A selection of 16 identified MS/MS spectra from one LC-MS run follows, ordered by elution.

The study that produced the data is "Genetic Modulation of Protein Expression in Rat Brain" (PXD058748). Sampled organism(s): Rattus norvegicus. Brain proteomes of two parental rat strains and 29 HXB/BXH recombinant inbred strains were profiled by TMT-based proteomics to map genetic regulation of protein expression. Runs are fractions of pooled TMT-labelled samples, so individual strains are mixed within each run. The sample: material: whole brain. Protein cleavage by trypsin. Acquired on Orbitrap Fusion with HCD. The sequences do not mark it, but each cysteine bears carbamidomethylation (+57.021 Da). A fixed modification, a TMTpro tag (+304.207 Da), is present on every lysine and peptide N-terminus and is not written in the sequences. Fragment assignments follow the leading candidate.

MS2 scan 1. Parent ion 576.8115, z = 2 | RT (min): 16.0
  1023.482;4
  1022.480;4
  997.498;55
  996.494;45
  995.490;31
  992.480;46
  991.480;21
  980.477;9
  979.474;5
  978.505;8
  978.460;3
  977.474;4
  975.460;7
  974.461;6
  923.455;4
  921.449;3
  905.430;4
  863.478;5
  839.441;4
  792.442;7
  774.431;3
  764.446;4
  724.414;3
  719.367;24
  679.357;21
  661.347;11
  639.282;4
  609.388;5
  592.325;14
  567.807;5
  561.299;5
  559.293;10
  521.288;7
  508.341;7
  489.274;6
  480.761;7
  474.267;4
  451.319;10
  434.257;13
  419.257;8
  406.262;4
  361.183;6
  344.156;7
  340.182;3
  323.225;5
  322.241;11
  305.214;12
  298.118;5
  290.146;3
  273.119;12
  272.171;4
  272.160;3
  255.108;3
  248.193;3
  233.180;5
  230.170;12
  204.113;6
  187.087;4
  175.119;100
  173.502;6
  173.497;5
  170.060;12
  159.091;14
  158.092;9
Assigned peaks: 175.12 y1+, 719.37 y7+, 679.36 b4+, 592.33 b3+, 434.26 b1+, 305.21 whole tag, 273.12 y2-NH3+, 661.35 b4-H2O+, 158.09 y1-NH3+, 978.51 b7+, 521.29 b2+, 344.16 y3-NH3+, 792.44 b5+, 361.18 y3+, 561.30 y5+, 567.81 p-H2O++, 863.48 b6+, 474.27 y4+, 406.26 a1+, 764.45 a5+, 290.15 y2+, 272.16 int(ASL), 774.43 b5-H2O+
Peptide: ESASLADR
Est. probability: 0.99
Calculated monoisotopic mass: 1151.6107 Da | Precursor mass error: -2.0 ppm | Protein match: Ecotropic viral integration site 5 (Evi5, A0A8I5ZM01)

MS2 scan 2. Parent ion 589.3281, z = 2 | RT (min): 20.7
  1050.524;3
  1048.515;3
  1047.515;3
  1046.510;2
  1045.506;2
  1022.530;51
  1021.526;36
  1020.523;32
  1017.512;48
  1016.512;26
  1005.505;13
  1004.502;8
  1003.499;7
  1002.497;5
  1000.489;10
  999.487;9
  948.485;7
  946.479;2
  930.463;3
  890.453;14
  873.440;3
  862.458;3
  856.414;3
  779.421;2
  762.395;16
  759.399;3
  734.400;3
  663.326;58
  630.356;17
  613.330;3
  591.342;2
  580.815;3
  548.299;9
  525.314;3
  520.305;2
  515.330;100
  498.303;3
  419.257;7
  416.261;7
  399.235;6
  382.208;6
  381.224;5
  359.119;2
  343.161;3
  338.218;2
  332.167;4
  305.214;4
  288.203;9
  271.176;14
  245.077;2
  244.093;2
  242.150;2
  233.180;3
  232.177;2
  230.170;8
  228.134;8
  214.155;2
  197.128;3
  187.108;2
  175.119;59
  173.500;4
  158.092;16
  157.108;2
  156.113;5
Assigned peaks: 515.33 y4+, 175.12 y1+, 663.33 b3+, 630.36 y5+, 158.09 y1-NH3+, 762.40 b4+, 890.45 b5+, 271.18 y2-NH3+, 548.30 b2+, 288.20 y2+, 228.13 int(VQ), 419.26 b1+, 416.26 y3+, 399.24 y3-NH3+, 305.21 whole tag, 759.40 y6+, 734.40 a4+, 498.30 y4-NH3+, 343.16 int(DVQ), 613.33 y5-NH3+, 862.46 a5+, 580.82 p-NH3++, 245.08 int(ED), 157.11 y1-H2O+, 242.15 int(QL), 520.31 a2+, 214.16 int(QL-CO)
Peptide: NEDVQLR
Est. probability: 0.99
Calculated monoisotopic mass: 1176.6423 Da | Precursor mass error: -0.6 ppm

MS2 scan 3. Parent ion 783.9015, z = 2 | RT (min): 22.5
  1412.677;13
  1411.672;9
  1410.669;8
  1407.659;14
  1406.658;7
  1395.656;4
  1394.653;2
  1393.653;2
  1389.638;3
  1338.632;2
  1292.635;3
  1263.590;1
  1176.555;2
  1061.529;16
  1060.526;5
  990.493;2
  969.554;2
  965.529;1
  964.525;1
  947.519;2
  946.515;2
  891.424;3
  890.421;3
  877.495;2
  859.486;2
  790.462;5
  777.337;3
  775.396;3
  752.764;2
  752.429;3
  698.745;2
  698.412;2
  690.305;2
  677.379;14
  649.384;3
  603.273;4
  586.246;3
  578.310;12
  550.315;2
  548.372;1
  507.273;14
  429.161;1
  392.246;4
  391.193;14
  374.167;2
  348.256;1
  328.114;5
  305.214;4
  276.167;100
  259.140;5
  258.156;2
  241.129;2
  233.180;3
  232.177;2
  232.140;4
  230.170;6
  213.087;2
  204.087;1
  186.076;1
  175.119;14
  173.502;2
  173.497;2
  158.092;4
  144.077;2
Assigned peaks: 276.17 y2+, 507.27 b2+, 391.19 y3+, 175.12 y1+, 677.38 b4+, 578.31 b3+, 1060.53 y10+, 790.46 b5+, 328.11 int(PDD), 259.14 y2-NH3+, 603.27 y5+, 158.09 y1-NH3+, 392.25 b1+, 305.21 whole tag, 649.38 a4+, 586.25 y5-NH3+, 777.34 y7+, 890.42 y8+, 877.50 b6+, 374.17 y3-NH3+, 690.31 y6+, 213.09 int(PD), 550.32 a3+, 859.49 b6-H2O+, 258.16 y2-H2O+, 946.52 b7-H2O+, 429.16 int(PDDT), 965.53 b7+ 13C, 964.53 b7+
Peptide: SDAVISSPDDTR
Est. probability: 0.99
Calculated monoisotopic mass: 1565.7858 Da | Precursor mass error: +1.7 ppm

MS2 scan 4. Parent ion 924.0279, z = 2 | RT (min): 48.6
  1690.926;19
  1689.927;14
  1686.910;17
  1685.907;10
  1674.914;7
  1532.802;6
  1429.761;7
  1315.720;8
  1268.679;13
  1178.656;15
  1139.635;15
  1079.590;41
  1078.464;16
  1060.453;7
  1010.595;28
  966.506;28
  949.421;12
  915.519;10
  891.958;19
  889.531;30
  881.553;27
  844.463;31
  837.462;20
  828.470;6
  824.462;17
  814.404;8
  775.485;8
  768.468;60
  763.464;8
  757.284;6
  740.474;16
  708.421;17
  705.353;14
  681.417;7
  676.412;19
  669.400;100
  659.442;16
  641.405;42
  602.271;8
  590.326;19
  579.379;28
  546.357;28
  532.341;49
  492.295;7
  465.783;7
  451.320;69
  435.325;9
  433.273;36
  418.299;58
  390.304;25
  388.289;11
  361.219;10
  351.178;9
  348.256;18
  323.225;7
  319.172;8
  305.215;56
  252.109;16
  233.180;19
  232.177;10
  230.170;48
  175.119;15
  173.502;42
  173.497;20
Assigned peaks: 669.40 b3+, 451.32 y1+, 768.47 b4+, 418.30 b1+, 305.22 whole tag, 532.34 b2+, 641.41 a3+, 1079.59 y6+, 1010.60 b6+, 579.38 y2+, 966.51 y5+, 881.55 b5+, 390.30 a1+, 837.46 y4+, 708.42 y3+, 252.11 int(NH), 740.47 a4+, 1139.64 b7+, 1178.66 y7+, 1268.68 b8+, 915.52 p-NH3++, 351.18 int(NHV), 1315.72 y8+, 1429.76 y9+
Peptide: LNHVLEEEQK
Est. probability: 0.99
Calculated monoisotopic mass: 1846.0446 Da | Precursor mass error: -1.8 ppm | Protein match: Ubiquinone biosynthesis protein COQ9, mitochondrial (Coq9, Q68FT1)

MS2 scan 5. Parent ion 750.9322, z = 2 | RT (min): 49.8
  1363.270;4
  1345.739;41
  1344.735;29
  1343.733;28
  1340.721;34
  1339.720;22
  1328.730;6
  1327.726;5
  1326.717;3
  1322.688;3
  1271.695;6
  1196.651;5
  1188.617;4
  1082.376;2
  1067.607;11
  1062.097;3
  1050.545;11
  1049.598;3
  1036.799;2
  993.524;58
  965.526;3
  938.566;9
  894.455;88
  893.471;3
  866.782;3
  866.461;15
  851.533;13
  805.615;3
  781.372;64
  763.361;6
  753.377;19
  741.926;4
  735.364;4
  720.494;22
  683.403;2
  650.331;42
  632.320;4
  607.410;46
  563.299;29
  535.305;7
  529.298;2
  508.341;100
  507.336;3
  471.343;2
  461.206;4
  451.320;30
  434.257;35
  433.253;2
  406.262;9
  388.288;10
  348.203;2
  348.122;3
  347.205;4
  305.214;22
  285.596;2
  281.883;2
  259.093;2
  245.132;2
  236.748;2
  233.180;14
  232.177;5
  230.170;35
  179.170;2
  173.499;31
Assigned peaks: 508.34 y2+, 894.46 b5+, 781.37 b4+, 993.52 b6+, 607.41 y3+, 650.33 b3+, 434.26 b1+, 451.32 y1+, 563.30 b2+, 720.49 y4+, 305.21 whole tag, 753.38 a4+, 866.46 a5+, 851.53 y5+, 1067.61 y7+, 1050.55 b7+, 406.26 a1+, 938.57 y6+, 535.31 a2+, 763.36 b4-H2O+, 632.32 b3-H2O+, 461.21 int(ESML), 741.93 p-H2O++, 1049.60 y7-H2O+, 965.53 a6+, 348.12 int(ESM), 245.13 int(ML)
Peptide: EESMLVGK
Est. probability: 0.99
Calculated monoisotopic mass: 1499.8515 Da | Precursor mass error: -1.1 ppm | Protein match: G protein-regulated inducer of neurite outgrowth 1 (Gprin1, A0A8I6AJM0)

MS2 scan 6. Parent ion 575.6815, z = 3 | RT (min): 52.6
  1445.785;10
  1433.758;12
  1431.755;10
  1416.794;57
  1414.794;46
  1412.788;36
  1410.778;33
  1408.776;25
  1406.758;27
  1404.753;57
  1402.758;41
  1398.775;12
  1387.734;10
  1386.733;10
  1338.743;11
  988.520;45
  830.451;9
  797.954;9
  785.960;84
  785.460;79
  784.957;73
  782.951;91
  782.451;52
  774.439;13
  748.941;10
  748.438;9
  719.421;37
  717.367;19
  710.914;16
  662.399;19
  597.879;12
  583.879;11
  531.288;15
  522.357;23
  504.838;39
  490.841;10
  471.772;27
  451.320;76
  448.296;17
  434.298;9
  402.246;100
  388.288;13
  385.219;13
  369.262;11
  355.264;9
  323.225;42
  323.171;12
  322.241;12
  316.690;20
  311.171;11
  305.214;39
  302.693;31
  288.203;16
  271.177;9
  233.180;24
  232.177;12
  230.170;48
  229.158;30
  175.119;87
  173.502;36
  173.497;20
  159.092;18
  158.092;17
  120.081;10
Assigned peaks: 402.25 y4+, 175.12 y1+, 988.52 y9+, 305.21 whole tag, 504.84 b4++, 719.42 b8++, 717.37 y6+, 662.40 b6++, 159.09 immonium W, 448.30 b3++, 158.09 y1-NH3+, 710.91 b8-NH3++, 288.20 y2+, 531.29 y5+, 385.22 y4-NH3+, 597.88 b5++, 369.26 b1++, 311.17 y8+++, 830.45 y7+, 271.18 y2-NH3+
Peptide: KGTLWEGGIR
Est. probability: 0.99
Calculated monoisotopic mass: 1724.0230 Da | Precursor mass error: -0.2 ppm | Protein match: Arylsulfatase B (Arsb, P50430)

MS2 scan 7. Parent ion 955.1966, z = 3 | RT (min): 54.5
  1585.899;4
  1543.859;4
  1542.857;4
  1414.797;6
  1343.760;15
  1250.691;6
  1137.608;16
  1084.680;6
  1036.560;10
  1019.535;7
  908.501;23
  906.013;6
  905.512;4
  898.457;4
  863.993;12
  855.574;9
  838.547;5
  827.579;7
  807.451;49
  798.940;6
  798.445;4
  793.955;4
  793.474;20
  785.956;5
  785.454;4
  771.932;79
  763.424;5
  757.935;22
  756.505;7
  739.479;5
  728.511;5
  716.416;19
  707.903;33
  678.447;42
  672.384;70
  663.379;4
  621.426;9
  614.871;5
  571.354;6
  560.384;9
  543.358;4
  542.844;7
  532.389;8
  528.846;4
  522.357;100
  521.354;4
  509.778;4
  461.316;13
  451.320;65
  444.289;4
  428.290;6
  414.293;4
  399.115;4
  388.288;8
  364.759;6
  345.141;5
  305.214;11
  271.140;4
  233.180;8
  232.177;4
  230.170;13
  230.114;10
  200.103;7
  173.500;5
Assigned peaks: 522.36 y2+, 771.93 b12++, 672.38 b10++, 451.32 y1+, 807.45 b13++, 678.45 y4+, 707.90 b11++, 908.50 y6+, 793.47 y5+, 1137.61 y8+, 1343.76 b10+, 461.32 b1+, 863.99 b14++, 305.21 whole tag, 1036.56 y7+, 230.11 int(TQ), 621.43 y3+, 855.57 b5+, 560.38 b2+, 532.39 a2+, 756.51 b4+, 1019.54 y7-NH3+, 542.84 b7++, 200.10 int(AQ), 827.58 a5+, 571.35 b8++, 1250.69 y9+, 1414.80 b11+, 1084.68 b7+, 906.01 b15-H2O++ 13C, 428.29 b5++, 798.94 b13-NH3++, 728.51 a4+, 838.55 b5-NH3+, 763.42 b12-NH3++, 614.87 b9++, 345.14 int(TQD), 739.48 b4-NH3+, 905.51 b15-H2O++, 663.38 b10-H2O++, 1543.86 b12+ 13C, 271.14 int(AQA), 1542.86 b12+, 509.78 y7-H2O++, 543.36 b2-NH3+, 798.45 b13-H2O++
Peptide: RVPVVTQGSDAQALTQDDGVAK
Est. probability: 0.99
Calculated monoisotopic mass: 2862.5696 Da | Precursor mass error: -0.6 ppm | Protein match: Complement C3 (C3, P01026)

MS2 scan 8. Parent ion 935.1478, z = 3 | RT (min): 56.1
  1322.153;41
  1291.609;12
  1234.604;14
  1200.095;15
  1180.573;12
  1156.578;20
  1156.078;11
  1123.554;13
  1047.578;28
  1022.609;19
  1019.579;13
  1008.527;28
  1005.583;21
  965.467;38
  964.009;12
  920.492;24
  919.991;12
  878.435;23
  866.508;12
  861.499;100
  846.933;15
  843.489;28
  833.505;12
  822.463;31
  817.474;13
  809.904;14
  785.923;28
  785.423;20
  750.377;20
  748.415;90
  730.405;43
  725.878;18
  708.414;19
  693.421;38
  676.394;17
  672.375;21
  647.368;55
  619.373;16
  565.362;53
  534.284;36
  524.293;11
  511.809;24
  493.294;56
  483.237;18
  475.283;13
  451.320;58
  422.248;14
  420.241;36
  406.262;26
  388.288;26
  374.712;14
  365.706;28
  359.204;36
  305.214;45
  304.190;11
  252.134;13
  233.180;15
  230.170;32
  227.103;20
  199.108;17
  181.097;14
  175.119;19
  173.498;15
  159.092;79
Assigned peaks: 493.29 b2+, 305.21 whole tag, 965.47 b6+, 359.20 y3+, 785.92 y14++ 13C, 406.26 b1+, 920.49 y17++ 13C, 511.81 y9++, 878.44 b5+, 1005.58 y9-NH3+, 672.38 y12++, 785.42 y14++, 750.38 b4+, 1156.58 y21++ 13C, 175.12 y1+, 1022.61 y9+, 708.41 y6-NH3+, 1234.60 b9+, 475.28 b2-H2O+, 919.99 y17++, 1156.08 y21++
Peptide: TSPCQSPTAPEYSAPSLPIRPSR
Est. probability: 0.90
Calculated monoisotopic mass: 2802.4295 Da | Precursor mass error: -2.8 ppm | Protein match: Synaptojanin-1 (Synj1, Q62910)

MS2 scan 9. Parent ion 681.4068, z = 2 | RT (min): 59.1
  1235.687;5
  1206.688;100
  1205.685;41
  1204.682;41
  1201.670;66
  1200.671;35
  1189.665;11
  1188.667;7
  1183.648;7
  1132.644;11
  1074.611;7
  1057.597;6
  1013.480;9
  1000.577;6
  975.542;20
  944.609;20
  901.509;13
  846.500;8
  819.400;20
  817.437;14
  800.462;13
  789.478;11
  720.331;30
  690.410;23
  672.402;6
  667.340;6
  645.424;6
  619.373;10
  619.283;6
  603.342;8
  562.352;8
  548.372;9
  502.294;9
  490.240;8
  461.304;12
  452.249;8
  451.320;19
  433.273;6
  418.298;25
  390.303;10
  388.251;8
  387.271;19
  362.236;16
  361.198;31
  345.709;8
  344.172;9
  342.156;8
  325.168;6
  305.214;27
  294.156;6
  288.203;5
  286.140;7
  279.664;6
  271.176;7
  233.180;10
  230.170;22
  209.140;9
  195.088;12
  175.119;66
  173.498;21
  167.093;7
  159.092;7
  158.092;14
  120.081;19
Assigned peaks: 175.12 y1+, 305.21 whole tag, 690.41 b5+, 975.54 b8+, 387.27 y3+, 362.24 b1+, 158.09 y1-NH3+, 901.51 y9+, 800.46 y8+, 461.30 b2+, 789.48 b6+, 619.37 b4+, 562.35 b3+, 846.50 b7+, 286.14 int(VGE), 1074.61 b9+, 271.18 y2-NH3+, 672.40 y6+, 1000.58 y10+, 288.20 y2+
Peptide: GVTGAVGEVLR
Est. probability: 0.99
Calculated monoisotopic mass: 1360.7999 Da | Precursor mass error: -0.6 ppm

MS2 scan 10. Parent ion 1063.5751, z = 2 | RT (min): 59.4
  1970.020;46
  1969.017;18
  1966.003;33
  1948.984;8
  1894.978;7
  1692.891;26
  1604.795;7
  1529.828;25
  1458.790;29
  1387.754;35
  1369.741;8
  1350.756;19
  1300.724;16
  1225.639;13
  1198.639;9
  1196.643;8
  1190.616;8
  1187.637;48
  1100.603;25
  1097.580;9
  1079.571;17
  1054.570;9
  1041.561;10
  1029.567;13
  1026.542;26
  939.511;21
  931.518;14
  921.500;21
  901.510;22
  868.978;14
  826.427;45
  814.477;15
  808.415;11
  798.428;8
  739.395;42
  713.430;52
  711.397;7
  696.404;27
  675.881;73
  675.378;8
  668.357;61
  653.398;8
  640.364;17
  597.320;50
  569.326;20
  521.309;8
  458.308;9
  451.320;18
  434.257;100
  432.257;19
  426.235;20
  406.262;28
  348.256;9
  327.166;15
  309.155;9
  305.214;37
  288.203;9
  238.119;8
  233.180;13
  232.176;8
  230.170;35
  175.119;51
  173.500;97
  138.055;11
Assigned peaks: 434.26 b1+, 668.36 b3+, 713.43 y7+, 175.12 y1+, 597.32 b2+, 1187.64 y12+, 826.43 b5+, 739.40 b4+, 305.21 whole tag, 1387.75 y14+, 1458.79 y15+, 406.26 a1+, 696.40 y7-NH3+, 1026.54 b7+, 1692.89 y17+, 1529.83 y16+, 1100.60 y11+, 901.51 y9+, 921.50 b6-H2O+, 939.51 b6+, 569.33 a2+, 426.24 int(PGTAV), 640.36 a3+, 1079.57 b8-H2O+, 1300.72 y13+, 327.17 int(PGTA), 814.48 y8+, 1225.64 b9+, 1029.57 y10+, 808.42 b5-H2O+, 458.31 y4+, 288.20 y2+, 1054.57 p-H2O++, 1097.58 b8+, 1369.74 y14-H2O+, 798.43 a5+, 711.40 a4+
Peptide: EYAASLSAQSTPGTAVLR
Est. probability: 0.99
Calculated monoisotopic mass: 2125.1340 Da | Precursor mass error: +0.8 ppm | Protein match: Protocadherin-16 (Dchs1, D4ACX8)

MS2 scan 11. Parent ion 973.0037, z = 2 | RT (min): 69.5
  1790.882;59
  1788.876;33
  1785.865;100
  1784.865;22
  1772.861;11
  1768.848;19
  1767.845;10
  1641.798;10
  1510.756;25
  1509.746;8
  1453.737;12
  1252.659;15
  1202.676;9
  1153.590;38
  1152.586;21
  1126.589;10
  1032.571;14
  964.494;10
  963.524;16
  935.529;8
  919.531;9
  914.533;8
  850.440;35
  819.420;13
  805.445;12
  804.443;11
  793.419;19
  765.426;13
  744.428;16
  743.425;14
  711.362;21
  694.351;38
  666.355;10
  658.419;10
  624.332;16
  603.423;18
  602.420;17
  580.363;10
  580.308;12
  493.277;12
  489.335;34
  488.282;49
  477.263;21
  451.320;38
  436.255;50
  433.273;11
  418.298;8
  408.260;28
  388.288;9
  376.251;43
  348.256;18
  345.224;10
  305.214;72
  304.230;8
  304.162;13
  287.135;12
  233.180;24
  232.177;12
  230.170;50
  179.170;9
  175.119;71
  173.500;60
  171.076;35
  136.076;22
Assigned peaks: 305.21 whole tag, 175.12 y1+, 436.26 b1+, 488.28 y4+, 694.35 b4+, 850.44 b6+, 408.26 a1+, 1510.76 b12-H2O+, 136.08 immonium Y, 1152.59 y10+, 793.42 b5+, 963.52 b7+, 765.43 a5+, 819.42 y7+, 304.16 y2+, 580.31 b3+, 287.14 y2-NH3+, 493.28 b2+, 1126.59 b8+, 666.36 a4+, 964.49 p-NH3++, 935.53 a7+, 1509.75 y14+
Peptide: MGSNVGIYTTEALER
Est. probability: 0.99
Calculated monoisotopic mass: 1943.9947 Da | Precursor mass error: -1.0 ppm | Protein match: Globin d1 (Hbq1b, A0A1K0GGD5)

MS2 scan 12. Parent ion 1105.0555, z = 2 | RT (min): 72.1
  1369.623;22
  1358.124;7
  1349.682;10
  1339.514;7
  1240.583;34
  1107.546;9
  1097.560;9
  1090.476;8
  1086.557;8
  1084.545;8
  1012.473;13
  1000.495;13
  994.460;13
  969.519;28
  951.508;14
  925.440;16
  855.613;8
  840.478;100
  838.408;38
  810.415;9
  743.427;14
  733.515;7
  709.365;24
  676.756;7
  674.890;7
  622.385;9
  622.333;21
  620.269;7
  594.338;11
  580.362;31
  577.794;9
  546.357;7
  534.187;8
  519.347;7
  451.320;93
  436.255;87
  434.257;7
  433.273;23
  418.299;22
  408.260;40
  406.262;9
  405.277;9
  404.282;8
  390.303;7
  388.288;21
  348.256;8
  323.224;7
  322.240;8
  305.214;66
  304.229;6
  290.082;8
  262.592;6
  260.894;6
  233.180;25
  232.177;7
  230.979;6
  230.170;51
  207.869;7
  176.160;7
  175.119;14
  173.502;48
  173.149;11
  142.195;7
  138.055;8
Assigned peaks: 840.48 y4+, 451.32 y1+, 436.26 b1+, 305.21 whole tag, 408.26 a1+, 838.41 b4+, 1240.58 b8+, 580.36 y2+, 969.52 y5+, 709.37 b3+, 1369.62 b9+, 622.33 b2+, 925.44 b5+, 951.51 y5-H2O+, 743.43 y3+, 1012.47 b6+, 994.46 b6-H2O+, 594.34 a2+, 810.42 a4+, 1107.55 b7-H2O+, 1084.55 y6+
Peptide: MWSESSLDEPYEK
Est. probability: 0.99
Calculated monoisotopic mass: 2208.0906 Da | Precursor mass error: +2.7 ppm

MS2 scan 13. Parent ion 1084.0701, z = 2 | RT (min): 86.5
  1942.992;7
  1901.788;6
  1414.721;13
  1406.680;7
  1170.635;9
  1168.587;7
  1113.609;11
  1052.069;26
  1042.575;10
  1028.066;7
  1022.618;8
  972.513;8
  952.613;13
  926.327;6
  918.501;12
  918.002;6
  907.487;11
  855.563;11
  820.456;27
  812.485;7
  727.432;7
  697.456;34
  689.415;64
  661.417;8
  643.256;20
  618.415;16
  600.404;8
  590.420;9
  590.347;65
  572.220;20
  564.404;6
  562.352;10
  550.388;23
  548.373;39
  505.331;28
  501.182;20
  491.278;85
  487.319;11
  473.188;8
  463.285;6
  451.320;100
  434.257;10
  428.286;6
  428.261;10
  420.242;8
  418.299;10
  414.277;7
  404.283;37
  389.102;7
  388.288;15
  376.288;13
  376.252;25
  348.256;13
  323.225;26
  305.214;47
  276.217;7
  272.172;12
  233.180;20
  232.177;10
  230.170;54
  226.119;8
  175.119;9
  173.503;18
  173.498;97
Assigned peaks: 451.32 y1+, 491.28 b2+, 590.35 b3+, 689.42 b4+, 305.21 whole tag, 697.46 y3+, 820.46 b5+, 1052.07 p-CH4SO++, 376.25 b1+, 550.39 y2+, 348.26 a1+, 1414.72 y10-CH4SO+, 907.49 b6+, 1113.61 y7+, 562.35 a3+, 1042.58 y6+, 661.42 a4+, 1406.68 b11-CH4SO+, 812.49 y4+, 463.29 a2+
Peptide: ADVVMSM(+15.99)ATEDFVK
Est. probability: 0.99
Calculated monoisotopic mass: 2166.1198 Da | Precursor mass error: +2.7 ppm

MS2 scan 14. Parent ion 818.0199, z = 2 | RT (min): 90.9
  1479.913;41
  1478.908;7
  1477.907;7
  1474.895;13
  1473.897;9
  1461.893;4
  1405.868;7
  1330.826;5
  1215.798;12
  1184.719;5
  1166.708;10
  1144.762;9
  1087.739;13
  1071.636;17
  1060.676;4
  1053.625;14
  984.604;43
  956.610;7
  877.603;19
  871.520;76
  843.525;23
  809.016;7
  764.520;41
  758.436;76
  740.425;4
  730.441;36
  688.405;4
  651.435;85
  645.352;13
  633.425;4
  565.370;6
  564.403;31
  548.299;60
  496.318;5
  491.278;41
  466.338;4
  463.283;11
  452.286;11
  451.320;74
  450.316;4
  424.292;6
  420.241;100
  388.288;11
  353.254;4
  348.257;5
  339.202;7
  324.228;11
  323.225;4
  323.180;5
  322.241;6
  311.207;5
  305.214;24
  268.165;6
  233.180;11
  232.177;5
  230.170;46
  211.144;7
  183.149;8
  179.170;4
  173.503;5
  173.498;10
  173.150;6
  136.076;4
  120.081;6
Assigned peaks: 420.24 b1+, 651.44 y3+, 871.52 b6+, 758.44 b5+, 451.32 y1+, 548.30 b3+, 984.60 b7+, 764.52 y4+, 491.28 b2+, 730.44 a5+, 564.40 y2+, 305.21 whole tag, 843.53 a6+, 877.60 y5+, 1071.64 b8+, 1053.63 b8-H2O+, 645.35 b4+, 1087.74 y7+, 1215.80 y9+, 324.23 int(PLL), 463.28 a2+, 1166.71 b9-H2O+, 1144.76 y8+, 183.15 int(PL-CO), 211.14 int(PL), 956.61 a7+, 339.20 int(AGPL), 809.02 p-H2O++, 268.17 int(GPL), 1184.72 b9+, 633.43 y3-H2O+, 740.43 b5-H2O+
Peptide: DAGPLLISLK
Est. probability: 0.99
Calculated monoisotopic mass: 1634.0264 Da | Precursor mass error: -0.7 ppm | Protein match: Coronin-1A (Coro1a, Q91ZN1)

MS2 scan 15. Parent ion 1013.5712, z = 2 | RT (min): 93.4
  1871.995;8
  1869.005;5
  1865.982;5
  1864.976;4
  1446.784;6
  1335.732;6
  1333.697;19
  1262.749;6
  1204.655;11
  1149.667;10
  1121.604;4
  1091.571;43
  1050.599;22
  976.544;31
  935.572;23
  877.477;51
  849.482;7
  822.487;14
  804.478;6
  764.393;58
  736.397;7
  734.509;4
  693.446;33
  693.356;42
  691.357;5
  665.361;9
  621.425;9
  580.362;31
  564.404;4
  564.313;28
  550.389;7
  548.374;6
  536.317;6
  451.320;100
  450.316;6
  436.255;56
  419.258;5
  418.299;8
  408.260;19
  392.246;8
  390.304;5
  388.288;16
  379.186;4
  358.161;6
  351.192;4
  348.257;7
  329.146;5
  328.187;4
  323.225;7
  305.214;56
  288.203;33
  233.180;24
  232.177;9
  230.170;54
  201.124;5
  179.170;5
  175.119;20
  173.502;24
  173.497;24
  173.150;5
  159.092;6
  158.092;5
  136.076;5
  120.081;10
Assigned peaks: 451.32 y1+, 764.39 b4+, 305.21 whole tag, 436.26 b1+, 877.48 b5+, 1091.57 b7+, 693.36 b3+, 693.45 y3+, 580.36 y2+, 976.54 b6+, 564.31 b2+, 935.57 y5+, 1050.60 y6+, 408.26 a1+, 1333.70 b9+, 822.49 y4+, 1204.66 b8+, 1149.67 y7+, 665.36 a3+, 736.40 a4+, 849.48 a5+, 804.48 y4-H2O+, 1446.78 b10+, 1262.75 y8+, 536.32 a2+, 358.16 int(DLE), 329.15 int(QEA), 328.19 int(LVD)
Peptide: MQEALVDLELEK
Est. probability: 0.99
Calculated monoisotopic mass: 2025.1313 Da | Precursor mass error: -1.7 ppm

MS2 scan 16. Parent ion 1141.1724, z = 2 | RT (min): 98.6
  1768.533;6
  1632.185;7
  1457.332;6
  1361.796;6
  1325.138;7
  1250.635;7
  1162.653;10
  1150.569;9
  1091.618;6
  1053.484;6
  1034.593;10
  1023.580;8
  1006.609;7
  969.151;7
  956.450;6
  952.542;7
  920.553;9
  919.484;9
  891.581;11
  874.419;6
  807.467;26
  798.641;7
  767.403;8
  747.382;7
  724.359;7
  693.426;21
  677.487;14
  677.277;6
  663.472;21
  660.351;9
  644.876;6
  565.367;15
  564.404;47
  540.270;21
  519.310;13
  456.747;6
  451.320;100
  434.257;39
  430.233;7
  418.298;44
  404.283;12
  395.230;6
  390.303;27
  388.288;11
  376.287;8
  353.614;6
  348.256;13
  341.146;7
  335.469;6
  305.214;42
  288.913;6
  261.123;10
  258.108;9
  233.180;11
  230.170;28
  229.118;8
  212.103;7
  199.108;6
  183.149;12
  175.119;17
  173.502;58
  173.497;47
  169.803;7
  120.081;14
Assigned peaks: 451.32 y1+, 564.40 y2+, 418.30 b1+, 305.21 whole tag, 390.30 a1+, 807.47 b4+, 663.47 y3+, 693.43 b3+, 565.37 b2+, 120.08 immonium F, 891.58 y5+, 1034.59 b6+, 1162.65 b8+, 920.55 b5+, 1006.61 y6+, 1361.80 y10+, 1091.62 b7+
Peptide: IFQNLNGALDEVVLK
Est. probability: 0.99
Calculated monoisotopic mass: 2280.3339 Da | Precursor mass error: -1.6 ppm | Protein match: Multifunctional procollagen lysine hydroxylase and glycosyltransferase LH3 (Plod3, Q5U367)